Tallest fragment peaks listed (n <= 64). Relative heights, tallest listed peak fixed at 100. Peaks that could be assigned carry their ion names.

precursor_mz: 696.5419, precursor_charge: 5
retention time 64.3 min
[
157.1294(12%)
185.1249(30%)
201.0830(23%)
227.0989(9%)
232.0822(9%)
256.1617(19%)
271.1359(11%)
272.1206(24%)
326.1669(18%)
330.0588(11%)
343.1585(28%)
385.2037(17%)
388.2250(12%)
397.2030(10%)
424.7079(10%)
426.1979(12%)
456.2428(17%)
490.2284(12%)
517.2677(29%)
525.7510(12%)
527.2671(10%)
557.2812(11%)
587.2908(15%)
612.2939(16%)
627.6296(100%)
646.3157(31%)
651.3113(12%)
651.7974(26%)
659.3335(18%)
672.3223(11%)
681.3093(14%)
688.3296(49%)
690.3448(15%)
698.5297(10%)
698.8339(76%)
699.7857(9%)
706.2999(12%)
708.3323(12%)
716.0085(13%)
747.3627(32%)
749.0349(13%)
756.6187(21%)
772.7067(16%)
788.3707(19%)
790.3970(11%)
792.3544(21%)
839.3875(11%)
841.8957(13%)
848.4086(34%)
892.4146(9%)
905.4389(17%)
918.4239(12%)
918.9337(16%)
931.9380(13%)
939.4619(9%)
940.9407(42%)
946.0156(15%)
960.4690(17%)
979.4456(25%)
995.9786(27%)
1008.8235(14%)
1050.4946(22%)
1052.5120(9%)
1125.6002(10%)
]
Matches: unknown

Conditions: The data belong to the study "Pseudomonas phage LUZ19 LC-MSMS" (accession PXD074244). The sample material stems from Pseudomonas phage LUZ19. The sample was digested using trypsin. Spectra from impact II.